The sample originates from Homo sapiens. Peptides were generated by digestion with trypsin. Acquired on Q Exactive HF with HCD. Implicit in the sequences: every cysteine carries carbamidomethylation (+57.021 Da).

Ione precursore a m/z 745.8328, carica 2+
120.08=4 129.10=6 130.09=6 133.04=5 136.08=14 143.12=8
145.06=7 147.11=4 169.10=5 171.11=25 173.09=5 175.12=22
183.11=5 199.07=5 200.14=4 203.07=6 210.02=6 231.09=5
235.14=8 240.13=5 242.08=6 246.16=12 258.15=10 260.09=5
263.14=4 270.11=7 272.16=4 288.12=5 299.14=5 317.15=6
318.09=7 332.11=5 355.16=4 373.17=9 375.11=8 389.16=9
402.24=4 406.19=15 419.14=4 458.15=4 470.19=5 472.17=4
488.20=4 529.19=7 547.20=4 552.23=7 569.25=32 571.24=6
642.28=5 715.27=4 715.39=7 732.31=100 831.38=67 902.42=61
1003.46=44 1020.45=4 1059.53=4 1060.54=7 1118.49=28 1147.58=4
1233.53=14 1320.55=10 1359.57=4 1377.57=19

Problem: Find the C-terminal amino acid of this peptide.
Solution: R, arginine.

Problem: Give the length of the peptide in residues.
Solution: Length: 12 residues.

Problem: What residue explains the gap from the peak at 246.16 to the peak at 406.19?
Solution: Here the gap is 160.03, a match for cysteine (C) with carbamidomethylation with its residue mass of 160.03.

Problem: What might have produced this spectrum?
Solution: RSEDTAVYYCAR
ID confidence: 90%

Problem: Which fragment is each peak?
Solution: 133.04: Imm-C(cam) | 136.08: Imm-Y | 143.12: internal-AV-CO | 171.11: internal-AV | 173.09: internal-TA | 175.12: y1 | 235.14: internal-VY-CO | 246.16: y2 | 263.14: internal-VY | 270.11: internal-DTA-H2O | 272.16: internal-TAV | 288.12: internal-DTA | 332.11: internal-SED | 389.16: y3-NH3 | 406.19: y3 | 552.23: y4-NH3 | 569.25: y4 | 732.31: y5 | 831.38: y6 | 902.42: y7 | 1003.46: y8 | 1118.49: y9

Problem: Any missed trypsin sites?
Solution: Uncut after R1; total 1.

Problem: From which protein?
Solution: Immunoglobulin heavy variable 1-69D (IGHV1-69D, A0A0B4J2H0), residues 106 to 117; it is shared, with other genes numbering 4.

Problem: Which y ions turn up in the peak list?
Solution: y1, y2, y3, y4, y5, y6, y7, y8 and y9.

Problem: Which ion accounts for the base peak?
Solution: The peak at m/z 732.31 is the ion y5, which here means the last 5 residues (YYCAR), charge 1+.